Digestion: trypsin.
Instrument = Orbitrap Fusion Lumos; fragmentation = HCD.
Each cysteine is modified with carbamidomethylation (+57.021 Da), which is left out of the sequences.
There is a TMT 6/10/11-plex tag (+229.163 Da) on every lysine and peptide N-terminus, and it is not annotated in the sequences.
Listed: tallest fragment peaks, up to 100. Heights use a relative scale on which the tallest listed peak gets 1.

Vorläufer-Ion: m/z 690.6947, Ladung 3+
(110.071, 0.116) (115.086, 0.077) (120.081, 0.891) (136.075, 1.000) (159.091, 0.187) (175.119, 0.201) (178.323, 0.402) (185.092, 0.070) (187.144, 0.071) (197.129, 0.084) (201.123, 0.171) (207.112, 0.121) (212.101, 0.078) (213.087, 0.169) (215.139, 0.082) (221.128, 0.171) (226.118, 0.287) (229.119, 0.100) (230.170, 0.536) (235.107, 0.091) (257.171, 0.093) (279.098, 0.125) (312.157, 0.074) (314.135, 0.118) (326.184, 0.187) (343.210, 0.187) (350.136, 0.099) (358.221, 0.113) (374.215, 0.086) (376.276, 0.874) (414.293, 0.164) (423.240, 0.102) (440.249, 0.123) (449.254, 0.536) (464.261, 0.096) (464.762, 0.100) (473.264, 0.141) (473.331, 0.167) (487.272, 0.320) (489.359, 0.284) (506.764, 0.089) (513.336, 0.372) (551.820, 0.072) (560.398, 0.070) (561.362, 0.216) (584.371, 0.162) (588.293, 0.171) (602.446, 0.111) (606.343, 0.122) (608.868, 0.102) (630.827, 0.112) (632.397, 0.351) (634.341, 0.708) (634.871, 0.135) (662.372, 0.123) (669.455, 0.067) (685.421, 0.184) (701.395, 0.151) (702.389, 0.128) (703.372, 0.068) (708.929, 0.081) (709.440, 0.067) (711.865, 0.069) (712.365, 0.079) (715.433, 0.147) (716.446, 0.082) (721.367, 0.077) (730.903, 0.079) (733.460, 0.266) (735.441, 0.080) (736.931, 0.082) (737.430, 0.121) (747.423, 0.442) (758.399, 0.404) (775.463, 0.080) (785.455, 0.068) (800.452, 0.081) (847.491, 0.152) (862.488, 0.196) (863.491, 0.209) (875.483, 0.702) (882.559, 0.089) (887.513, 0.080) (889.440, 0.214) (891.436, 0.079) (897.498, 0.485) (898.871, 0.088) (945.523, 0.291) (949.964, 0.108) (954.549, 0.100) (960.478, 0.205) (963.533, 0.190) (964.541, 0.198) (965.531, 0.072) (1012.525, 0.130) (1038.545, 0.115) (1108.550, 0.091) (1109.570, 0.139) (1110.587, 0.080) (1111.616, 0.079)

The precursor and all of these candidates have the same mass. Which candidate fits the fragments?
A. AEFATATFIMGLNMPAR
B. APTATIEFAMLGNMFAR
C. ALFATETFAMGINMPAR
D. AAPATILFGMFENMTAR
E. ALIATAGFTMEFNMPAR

It's C: ALFATETFAMGINMPAR. b and y ions matched in the spectrum: 6 for A, 1 for B, 11 for C, 1 for D and 4 for E.

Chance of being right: 99%
Peak labels:
120.081	immonium F
175.119	y1
230.170	intact tag
326.184	y3-NH3
343.210	y3
414.293	b2
561.362	b3
588.293	y5
632.397	b4
715.433	b5-H2O
758.399	y7
862.488	b6
863.491	b6 iso1
889.440	y8
945.523	b7-H2O
960.478	y9
963.533	b7
964.541	b7 iso1
Likely co-fragmented peptide: EQFLQYAYDITFDPDTAHK/4 at m/z 690.85, with y1 376.276, b2 487.272, y2 513.336, y3 584.371, b3 634.341, y4 685.421, b4 747.423, y5 800.452, b5 875.483, y6 897.498, y7 1012.525, b6 1038.545